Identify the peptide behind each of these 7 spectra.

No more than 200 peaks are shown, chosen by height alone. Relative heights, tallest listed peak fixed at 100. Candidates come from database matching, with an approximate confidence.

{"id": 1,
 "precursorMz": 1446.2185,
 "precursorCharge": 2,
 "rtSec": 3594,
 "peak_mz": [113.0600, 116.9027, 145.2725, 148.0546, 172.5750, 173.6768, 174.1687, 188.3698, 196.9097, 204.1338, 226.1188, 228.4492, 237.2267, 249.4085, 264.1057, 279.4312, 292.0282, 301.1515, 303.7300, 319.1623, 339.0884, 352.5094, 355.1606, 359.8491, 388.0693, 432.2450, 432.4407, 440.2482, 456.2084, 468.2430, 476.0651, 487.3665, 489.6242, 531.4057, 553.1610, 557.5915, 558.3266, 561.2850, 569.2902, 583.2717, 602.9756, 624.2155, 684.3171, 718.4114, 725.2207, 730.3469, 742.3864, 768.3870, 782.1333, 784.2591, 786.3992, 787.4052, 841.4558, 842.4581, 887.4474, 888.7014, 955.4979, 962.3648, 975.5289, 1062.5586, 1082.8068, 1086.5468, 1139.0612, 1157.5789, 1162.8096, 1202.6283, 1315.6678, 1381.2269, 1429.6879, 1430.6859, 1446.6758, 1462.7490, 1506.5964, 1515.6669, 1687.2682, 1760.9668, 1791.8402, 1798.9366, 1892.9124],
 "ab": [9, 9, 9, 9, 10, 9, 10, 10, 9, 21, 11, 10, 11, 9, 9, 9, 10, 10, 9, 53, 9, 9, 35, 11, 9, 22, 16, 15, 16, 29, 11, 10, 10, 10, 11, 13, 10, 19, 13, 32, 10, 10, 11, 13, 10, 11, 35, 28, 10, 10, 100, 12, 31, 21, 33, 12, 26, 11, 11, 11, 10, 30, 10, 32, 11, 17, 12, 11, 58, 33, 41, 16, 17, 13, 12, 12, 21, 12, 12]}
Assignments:
y2 +GK	204.1338
y3 +N[+0.9840]	319.1623
y4 +I	432.2450
y5 +E	561.2850
y7 +PQ	786.3992
y8 +T	887.4474
y11 +TTI	1202.6283
y13 +PY	1462.7490
b6	742.3864
b7 +V	841.4558
b8 +N	955.4979
b9 +M	1086.5468
b10 +A	1157.5789
b13 +GTN	1429.6879
y3-H2O	301.1515
y7-H2O	768.3870
internal-PQ	226.1188
internal-PQE	355.1606
internal-ITPQ	440.2482
internal-TPQE	456.2084
internal-PQEI	468.2430
internal-PQEIN[+0.9840]	583.2717
y7+i	787.4052
b7+i	842.4581
b13+i	1430.6859
Match: IVQTYHVNMAGTNPYTTITPQEIN[+0.9840]GK
ID confidence: 0.99
Could also be: none close
Matched intensity: 54%
Taxon: Homo sapiens
Measured neutral mass: 2890.422 Da

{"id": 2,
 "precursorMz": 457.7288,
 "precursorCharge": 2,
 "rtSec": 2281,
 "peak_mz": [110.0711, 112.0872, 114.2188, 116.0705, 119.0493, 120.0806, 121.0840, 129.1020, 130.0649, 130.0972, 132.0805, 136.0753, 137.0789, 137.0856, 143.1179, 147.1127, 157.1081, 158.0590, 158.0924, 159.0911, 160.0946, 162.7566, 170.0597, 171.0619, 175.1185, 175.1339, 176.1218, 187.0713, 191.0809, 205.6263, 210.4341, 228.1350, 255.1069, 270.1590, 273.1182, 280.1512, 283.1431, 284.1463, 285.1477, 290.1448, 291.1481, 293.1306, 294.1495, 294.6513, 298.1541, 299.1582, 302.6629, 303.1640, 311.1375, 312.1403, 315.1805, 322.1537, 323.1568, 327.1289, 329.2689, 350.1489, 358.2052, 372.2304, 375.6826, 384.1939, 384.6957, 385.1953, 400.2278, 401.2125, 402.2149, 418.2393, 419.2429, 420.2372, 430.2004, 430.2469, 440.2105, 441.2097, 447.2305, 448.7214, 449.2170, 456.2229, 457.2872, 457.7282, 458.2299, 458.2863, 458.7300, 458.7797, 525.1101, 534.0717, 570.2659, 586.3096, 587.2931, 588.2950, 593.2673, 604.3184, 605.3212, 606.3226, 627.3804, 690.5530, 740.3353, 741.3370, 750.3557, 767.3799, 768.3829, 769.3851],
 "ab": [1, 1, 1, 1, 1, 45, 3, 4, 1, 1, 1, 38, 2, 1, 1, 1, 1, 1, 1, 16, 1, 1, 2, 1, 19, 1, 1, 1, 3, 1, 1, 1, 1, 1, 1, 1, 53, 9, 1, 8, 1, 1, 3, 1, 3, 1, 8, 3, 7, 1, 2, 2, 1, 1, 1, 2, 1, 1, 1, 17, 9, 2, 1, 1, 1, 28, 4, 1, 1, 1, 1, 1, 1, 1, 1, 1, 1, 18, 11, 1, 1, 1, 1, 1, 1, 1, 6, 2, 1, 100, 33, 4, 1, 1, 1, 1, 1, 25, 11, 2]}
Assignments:
y1 +R	175.1185
y2 +D	290.1448
y3 +K	418.2393
y4 +W	604.3184
y4²⁺	302.6629
y5 +Y	767.3799
y5²⁺	384.1939
b2 +FY	311.1375
b5 +WKD	740.3353
y1-H2O	157.1081
y1-NH3	158.0924
y2-NH3	273.1182
y3-H2O	400.2278
y3-NH3	401.2125
y4-H2O	586.3096
y4-NH3	587.2931
y4-NH3²⁺	294.1495
y5-NH3	750.3557
y5-NH3²⁺	375.6826
b2-H2O	293.1306
a2	283.1431
prec-H2O²⁺	448.7214
prec-NH3²⁺	449.2170
prec²⁺	457.7282
internal-WK	315.1805
internal-YW-CO	322.1537
internal-YW	350.1489
internal-YWKD	593.2673
imm. R-NH3	112.0872
imm. F	120.0806
imm. Y	136.0753
imm. W	159.0911
imm. F+i	121.0840
imm. Y+i	137.0789
imm. W+i	160.0946
y1+i	176.1218
a2+i	284.1463
a2+2i	285.1477
y2+i	291.1481
y4-NH3²⁺+i	294.6513
y4²⁺+i	303.1640
b2+i	312.1403
internal-YW-CO+i	323.1568
y5²⁺+i	384.6957
y5²⁺+2i	385.1953
y3-NH3+i	402.2149
y3+i	419.2429
prec²⁺+i	458.2299
prec²⁺+2i	458.7300
y4-NH3+i	588.2950
y4+i	605.3212
y4+2i	606.3226
y5+i	768.3829
y5+2i	769.3851
Match: FYWKDR
ID confidence: 0.99
Could also be: none close
Matched intensity: 94%
Taxon: Homo sapiens
Measured neutral mass: 913.443 Da

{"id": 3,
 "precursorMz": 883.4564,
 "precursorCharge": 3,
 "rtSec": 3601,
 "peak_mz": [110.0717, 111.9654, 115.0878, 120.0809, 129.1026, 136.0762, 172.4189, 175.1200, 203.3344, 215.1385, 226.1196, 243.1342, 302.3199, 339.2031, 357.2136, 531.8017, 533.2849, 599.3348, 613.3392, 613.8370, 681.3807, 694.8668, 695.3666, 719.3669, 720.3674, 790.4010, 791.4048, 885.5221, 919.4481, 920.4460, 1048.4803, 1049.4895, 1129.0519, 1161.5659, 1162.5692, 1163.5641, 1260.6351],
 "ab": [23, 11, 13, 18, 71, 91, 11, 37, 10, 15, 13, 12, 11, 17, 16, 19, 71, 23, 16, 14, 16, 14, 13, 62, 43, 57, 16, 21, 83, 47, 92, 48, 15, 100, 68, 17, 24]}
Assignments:
y1 +R	175.1200
y4 +C[+57.0215]VV	533.2849
y5 +W	719.3669
y6 +A	790.4010
y7 +E	919.4481
y8 +E	1048.4803
y9 +L	1161.5659
y10 +V	1260.6351
b3 +DKL	357.2136
b5 +LE	599.3348
b9²⁺	531.8017
b10²⁺ +Y	613.3392
b11²⁺ +Y	694.8668
b2-H2O	226.1196
b3-H2O	339.2031
internal-LE-CO	215.1385
internal-LE	243.1342
imm. H	110.0717
imm. Y	136.0762
b10²⁺+i	613.8370
b11²⁺+i	695.3666
y5+i	720.3674
y6+i	791.4048
y7+i	920.4460
y8+i	1049.4895
y9+i	1162.5692
y9+2i	1163.5641
Match: DKLLELHVNYYVLEEAWC[+57.0215]VVR
ID confidence: 0.99
Could also be: none close
Matched intensity: 84%
Taxon: Homo sapiens
Measured neutral mass: 2647.347 Da

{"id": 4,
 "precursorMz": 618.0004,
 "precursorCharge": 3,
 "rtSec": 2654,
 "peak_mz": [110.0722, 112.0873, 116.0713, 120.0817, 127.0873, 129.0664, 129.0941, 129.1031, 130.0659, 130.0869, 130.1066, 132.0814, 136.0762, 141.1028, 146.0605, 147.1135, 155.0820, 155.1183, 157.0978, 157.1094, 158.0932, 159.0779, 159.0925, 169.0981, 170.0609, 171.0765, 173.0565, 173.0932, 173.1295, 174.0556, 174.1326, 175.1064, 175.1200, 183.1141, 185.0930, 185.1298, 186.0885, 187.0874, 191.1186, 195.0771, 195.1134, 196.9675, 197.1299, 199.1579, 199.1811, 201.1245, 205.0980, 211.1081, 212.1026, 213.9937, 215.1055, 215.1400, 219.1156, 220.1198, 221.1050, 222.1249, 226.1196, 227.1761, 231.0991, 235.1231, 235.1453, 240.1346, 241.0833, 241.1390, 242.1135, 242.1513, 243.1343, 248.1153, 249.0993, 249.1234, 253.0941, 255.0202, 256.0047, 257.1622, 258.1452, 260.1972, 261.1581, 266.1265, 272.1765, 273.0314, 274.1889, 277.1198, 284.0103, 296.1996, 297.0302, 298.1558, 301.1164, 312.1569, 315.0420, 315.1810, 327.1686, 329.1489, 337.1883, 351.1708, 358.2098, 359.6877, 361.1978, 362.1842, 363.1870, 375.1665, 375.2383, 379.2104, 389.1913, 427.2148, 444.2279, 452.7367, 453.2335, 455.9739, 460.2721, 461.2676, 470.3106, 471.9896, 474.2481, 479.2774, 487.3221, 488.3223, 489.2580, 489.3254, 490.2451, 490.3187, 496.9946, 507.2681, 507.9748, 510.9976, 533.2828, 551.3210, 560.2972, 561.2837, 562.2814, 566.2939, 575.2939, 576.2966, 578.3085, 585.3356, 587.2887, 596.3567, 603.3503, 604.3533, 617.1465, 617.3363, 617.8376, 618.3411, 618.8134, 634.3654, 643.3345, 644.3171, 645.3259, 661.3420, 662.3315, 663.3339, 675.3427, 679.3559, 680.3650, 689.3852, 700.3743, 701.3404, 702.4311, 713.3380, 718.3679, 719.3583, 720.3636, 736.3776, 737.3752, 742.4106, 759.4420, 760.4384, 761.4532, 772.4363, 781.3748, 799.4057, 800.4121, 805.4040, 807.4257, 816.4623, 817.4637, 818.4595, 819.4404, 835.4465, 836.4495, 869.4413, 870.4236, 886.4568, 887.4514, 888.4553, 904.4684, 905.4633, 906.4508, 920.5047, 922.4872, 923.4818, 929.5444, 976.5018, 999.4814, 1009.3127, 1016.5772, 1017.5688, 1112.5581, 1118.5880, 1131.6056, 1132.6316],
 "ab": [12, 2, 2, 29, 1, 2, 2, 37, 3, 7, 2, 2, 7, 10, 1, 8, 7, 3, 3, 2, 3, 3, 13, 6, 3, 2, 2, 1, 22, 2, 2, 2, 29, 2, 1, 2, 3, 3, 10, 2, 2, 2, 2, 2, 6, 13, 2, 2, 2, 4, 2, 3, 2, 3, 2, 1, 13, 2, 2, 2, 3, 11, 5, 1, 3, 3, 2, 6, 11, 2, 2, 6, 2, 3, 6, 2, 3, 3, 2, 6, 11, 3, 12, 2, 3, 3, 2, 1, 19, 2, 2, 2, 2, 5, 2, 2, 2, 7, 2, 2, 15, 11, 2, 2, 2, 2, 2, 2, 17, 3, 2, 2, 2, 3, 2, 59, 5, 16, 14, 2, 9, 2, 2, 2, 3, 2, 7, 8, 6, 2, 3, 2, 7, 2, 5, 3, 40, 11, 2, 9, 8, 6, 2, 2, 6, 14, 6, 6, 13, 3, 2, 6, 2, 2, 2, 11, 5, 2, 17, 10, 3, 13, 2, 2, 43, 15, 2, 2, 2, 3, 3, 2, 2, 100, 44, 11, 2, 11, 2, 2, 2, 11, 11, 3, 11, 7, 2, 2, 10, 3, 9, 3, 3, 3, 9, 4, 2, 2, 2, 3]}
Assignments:
y1 +R	175.1200
y2 +V	274.1889
y3 +T	375.2383
y4 +L	488.3223
y5 +D	603.3503
y7 +GV	759.4420
y8 +G	816.4623
y9 +L	929.5444
y10 +S	1016.5772
b2 +QH	266.1265
b3 +L	379.2104
b4 +Q	507.2681
b5 +A	578.3085
b6 +T	679.3559
b7 +G	736.3776
b8 +V	835.4465
b9 +S	922.4872
y1-H2O	157.1094
y1-NH3	158.0932
y2-NH3	257.1622
y3-NH3	358.2098
y4-H2O	470.3106
y5-H2O	585.3356
y7-NH3	742.4106
b2-H2O	248.1153
b2-NH3	249.0993
b3-H2O	361.1978
b3-NH3	362.1842
b4-H2O	489.2580
b4-NH3	490.2451
b5-H2O	560.2972
b5-NH3	561.2837
b6-H2O	661.3420
b6-NH3	662.3315
b7-H2O	718.3679
b7-NH3	719.3583
b7-H2O²⁺	359.6877
b9-H2O	904.4684
b9-H2O²⁺	452.7367
b9-NH3²⁺	453.2335
b12-H2O	1131.6056
a4	479.2774
internal-GV-CO	129.1031
internal-AT-H2O	155.0820
internal-GV	157.0978
internal-TG	159.0779
internal-AT	173.0932
internal-SL-CO	173.1295
internal-SL-H2O	183.1141
internal-LT-H2O	197.1299
internal-SL	201.1245
internal-VD	215.1055
internal-LT	215.1400
internal-TGV-H2O	240.1346
internal-LQ	242.1513
internal-TGV	258.1452
internal-GGVD	329.1489
imm. H	110.0722
imm. R-NH3	112.0873
internal-GV-CO+i	130.1066
internal-SL-CO+i	174.1326
internal-TGV-H2O+i	241.1390
b3-NH3+i	363.1870
y4+i	489.3254
y5+i	604.3533
b6-NH3+i	663.3339
b6+i	680.3650
b7-NH3+i	720.3636
b7+i	737.3752
y7+i	760.4384
y8+i	817.4637
y8+2i	818.4595
b8+i	836.4495
Match: QHLQATGVSLGGVDLTVR picked at isotope +1
ID confidence: 0.90
Could also be: none close
Matched intensity: 60%
Taxon: Homo sapiens
Measured neutral mass: 1850.979 Da (M+1 peak)

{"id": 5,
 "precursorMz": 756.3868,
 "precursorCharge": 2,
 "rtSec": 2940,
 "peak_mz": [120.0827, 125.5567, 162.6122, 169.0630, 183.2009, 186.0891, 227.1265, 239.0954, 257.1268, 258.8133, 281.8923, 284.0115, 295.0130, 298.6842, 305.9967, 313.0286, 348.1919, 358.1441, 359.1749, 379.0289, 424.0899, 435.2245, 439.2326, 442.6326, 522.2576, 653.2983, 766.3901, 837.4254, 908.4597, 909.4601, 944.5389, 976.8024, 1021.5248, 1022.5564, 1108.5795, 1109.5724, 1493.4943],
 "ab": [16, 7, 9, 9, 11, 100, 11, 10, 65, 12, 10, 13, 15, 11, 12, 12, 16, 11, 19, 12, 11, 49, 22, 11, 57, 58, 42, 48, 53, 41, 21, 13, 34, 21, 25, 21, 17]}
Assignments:
y4	348.1919
y5 +S	435.2245
y6 +S	522.2576
y7 +M	653.2983
y8 +L	766.3901
y9 +A	837.4254
y10 +A	908.4597
y12 +SI	1108.5795
b2 +AN	186.0891
b3 +A	257.1268
b2-NH3	169.0630
imm. F	120.0827
y10+i	909.4601
Match: ANAFSIAALMSSGGSK
ID confidence: 0.99
Could also be: none close
Matched intensity: 63%
Taxon: Homo sapiens
Measured neutral mass: 1510.759 Da

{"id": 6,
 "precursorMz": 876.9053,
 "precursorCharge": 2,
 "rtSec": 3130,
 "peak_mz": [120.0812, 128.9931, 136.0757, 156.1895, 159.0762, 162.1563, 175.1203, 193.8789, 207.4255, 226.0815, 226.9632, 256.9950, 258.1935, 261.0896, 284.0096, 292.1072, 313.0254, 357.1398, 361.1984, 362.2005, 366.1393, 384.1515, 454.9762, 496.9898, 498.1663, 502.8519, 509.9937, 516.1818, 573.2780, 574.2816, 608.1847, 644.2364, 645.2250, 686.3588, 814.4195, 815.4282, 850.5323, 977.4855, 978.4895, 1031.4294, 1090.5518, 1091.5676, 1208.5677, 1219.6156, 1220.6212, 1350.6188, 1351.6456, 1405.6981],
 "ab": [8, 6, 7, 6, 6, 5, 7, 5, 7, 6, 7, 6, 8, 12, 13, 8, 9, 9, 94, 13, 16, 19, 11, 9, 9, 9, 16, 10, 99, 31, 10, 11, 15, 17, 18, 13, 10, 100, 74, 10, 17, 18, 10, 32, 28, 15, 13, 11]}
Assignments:
y1 +R	175.1203
y2 +W	361.1984
y4 +PD	573.2780
y5 +L	686.3588
y6 +Q	814.4195
y7 +Y	977.4855
y8 +I	1090.5518
y9 +E	1219.6156
b2-H2O	226.0815
b4-H2O	384.1515
b5-NH3	516.1818
b6-H2O	644.2364
b6-NH3	645.2250
internal-GT	159.0762
internal-ME	261.0896
imm. Y	136.0757
y2+i	362.2005
y4+i	574.2816
y6+i	815.4282
y7+i	978.4895
y9+i	1220.6212
Match: ENGTMEIYQLPDWR picked at isotope +1
ID confidence: 0.90
Could also be: none close
Matched intensity: 71%
Taxon: Homo sapiens
Measured neutral mass: 1751.796 Da (M+1 peak)

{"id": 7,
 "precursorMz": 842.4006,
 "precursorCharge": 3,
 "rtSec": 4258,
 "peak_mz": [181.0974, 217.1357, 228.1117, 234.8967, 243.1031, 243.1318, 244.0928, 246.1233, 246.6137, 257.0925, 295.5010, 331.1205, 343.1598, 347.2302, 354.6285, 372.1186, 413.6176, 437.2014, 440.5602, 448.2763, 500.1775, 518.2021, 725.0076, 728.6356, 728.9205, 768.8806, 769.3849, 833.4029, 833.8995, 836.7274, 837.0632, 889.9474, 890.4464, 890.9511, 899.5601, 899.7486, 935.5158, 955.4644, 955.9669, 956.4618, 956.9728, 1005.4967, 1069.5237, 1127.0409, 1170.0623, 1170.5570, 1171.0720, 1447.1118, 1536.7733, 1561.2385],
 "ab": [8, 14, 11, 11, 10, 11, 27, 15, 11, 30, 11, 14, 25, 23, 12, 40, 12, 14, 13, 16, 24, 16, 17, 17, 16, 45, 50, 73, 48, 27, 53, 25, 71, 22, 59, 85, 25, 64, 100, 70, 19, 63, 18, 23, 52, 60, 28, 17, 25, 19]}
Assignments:
y3 +TVK	347.2302
y4 +T	448.2763
y8	935.5158
y14	1536.7733
y14²⁺	768.8806
y15²⁺ +E	833.4029
y16²⁺ +L	889.9474
y17²⁺ +M	955.4644
y21²⁺	1170.0623
b4-NH3	500.1775
a2	246.1233
prec-NH3³⁺	836.7274
internal-DQV	343.1598
y14²⁺+i	769.3849
y15²⁺+i	833.8995
prec-NH3³⁺+i	837.0632
y17²⁺+i	955.9669
y17²⁺+2i	956.4618
y21²⁺+i	1170.5570
Match: WSDQVMLEGVNSEDKEMVTTVK
ID confidence: 0.90
Could also be: none close
Matched intensity: 53%
Taxon: Homo sapiens
Measured neutral mass: 2524.180 Da

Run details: The sample derives from Homo sapiens. Protein cleavage by trypsin. Precursor fragmentation: HCD.